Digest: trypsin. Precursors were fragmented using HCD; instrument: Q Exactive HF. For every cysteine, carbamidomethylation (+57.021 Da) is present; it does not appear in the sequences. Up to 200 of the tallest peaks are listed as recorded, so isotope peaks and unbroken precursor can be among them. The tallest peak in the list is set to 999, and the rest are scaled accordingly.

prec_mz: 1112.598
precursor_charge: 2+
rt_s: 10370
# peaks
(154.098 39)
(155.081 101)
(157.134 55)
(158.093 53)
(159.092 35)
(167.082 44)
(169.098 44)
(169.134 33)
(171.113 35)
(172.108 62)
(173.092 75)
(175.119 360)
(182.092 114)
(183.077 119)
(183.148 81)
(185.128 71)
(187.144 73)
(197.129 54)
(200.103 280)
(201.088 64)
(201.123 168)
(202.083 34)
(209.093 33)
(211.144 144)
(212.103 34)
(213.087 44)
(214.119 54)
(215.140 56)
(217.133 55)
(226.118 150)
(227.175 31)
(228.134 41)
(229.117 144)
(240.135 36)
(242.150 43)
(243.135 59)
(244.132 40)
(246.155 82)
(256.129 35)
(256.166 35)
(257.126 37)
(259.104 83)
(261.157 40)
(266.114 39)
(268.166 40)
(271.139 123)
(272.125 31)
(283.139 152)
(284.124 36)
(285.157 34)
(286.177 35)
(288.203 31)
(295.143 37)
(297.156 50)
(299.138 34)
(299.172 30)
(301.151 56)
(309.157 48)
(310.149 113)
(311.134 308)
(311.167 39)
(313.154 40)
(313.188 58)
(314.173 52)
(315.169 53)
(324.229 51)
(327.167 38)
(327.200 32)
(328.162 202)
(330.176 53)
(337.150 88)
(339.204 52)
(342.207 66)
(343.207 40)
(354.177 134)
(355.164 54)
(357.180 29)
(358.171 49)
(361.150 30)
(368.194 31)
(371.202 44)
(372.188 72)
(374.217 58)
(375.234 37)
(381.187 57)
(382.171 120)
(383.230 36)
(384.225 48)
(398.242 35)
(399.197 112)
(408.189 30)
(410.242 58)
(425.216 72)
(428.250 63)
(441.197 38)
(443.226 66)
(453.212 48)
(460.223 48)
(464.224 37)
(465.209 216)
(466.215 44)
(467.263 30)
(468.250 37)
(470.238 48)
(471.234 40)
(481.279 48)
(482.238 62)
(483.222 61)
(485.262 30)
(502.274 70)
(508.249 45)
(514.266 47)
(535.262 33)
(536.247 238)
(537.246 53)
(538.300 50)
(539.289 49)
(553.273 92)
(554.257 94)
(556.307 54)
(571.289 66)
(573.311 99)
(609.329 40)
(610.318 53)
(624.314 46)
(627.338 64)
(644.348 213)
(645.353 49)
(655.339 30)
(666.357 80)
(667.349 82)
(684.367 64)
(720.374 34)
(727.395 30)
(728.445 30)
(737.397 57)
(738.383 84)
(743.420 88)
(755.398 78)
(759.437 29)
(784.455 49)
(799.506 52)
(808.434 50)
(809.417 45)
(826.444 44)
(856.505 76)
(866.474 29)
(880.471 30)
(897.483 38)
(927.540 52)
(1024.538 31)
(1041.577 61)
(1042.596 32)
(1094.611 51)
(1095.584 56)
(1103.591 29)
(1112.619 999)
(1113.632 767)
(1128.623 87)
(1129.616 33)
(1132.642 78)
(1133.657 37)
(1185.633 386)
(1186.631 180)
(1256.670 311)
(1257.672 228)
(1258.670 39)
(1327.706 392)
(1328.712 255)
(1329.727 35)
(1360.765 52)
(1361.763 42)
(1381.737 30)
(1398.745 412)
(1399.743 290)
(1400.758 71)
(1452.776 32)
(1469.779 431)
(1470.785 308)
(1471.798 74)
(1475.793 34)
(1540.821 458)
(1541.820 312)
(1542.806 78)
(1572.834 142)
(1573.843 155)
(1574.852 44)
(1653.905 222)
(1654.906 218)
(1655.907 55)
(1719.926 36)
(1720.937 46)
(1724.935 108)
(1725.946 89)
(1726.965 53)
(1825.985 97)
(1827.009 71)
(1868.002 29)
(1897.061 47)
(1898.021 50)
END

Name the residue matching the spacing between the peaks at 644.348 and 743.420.
A difference of 99.072 is observed; it matches valine (V), residue mass 99.068.

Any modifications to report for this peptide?
None to report.

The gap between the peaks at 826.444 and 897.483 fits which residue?
The gap amounts to 71.039; the matching residue is alanine (A) at residue mass 71.037.

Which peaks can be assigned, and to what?
- y17, 1540.821
- y16, 1469.779
- y15, 1398.745
- y14, 1327.706
- y12, 1185.633
- y1, 175.119
- y17 isotope, 1541.820
- y13, 1256.670
- b3-NH3, 311.134
- y16 isotope, 1470.785
- y15 isotope, 1399.743
- b2, 200.103
- y14 isotope, 1328.712
- y13 isotope, 1257.672
- y18, 1653.905
- y18 isotope, 1654.906
- y6, 644.348
- b3, 328.162
- y12 isotope, 1186.631
- int QAT-H2O, 283.139
- int AQA, 271.139
- b4-NH3, 382.171
- b2-NH3, 183.077
- b2-H2O, 182.092
- b3-H2O, 310.149
- b4, 399.197
- y19, 1724.935
- int AT-H2O, 155.081
- y5, 573.311
- y20, 1825.985
- b6-NH3, 554.257
- b6-H2O, 553.273
- y19 isotope, 1725.946
- y7, 743.420
- y11, 1128.623
- b8-NH3, 738.383
- int GSN, 259.104
- y2, 246.155
- b7-NH3, 667.349
- b7-H2O, 666.357
- b8, 755.398
- y8, 856.505
- int AT, 173.092
- y16 2nd isotope, 1471.798
- int AQAT, 372.188
- int AL, 185.128
- y15 2nd isotope, 1400.758
- y4, 502.274
- b6, 571.289
- b7, 684.367
- b5-H2O, 482.238
- a2, 172.108
- b5-NH3, 483.222
- y10, 1041.577
- y3, 374.217
- b4-H2O, 381.187
- b8-H2O, 737.397
- int QAT, 301.151
- y18 2nd isotope, 1655.907
- int AL-CO, 157.134
- int AAA, 214.119
- y1-NH3, 158.093
- y9, 927.540
- b9-H2O, 808.434
- y6 isotope, 645.353
- b9-NH3, 809.417
- b9, 826.444
- a4, 371.202
- int VAA, 242.150
- int TAL-H2O, 268.166
- y13 2nd isotope, 1258.670
- b10, 897.483
- int QQ, 257.126
- int TAL, 286.177
- int NALV, 398.242
- int ALA, 256.166
- int VA, 171.113
- int SN, 202.083
- int AAAA, 285.157
- y11 isotope, 1129.616
- int ALAA, 327.200
- int NAL, 299.172
- prec-H2O++, 1103.591

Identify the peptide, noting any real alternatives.
1. QAQATALAAAAAGSNALVAAQQAR [very high]

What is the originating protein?
Uncharacterized protein (CHLRE_18g750047v5, A0A2K3CNK7), residues 4376 to 4399 (shared; other genes: 3).

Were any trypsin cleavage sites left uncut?
No site was missed.

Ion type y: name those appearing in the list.
y1, y2, y3, y4, y5, y6, y7, y8, y9, y10, y11, y12, y13, y14, y15, y16, y17, y18, y19 and y20.

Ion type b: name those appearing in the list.
b2, b3, b4, b6, b7, b8, b9 and b10.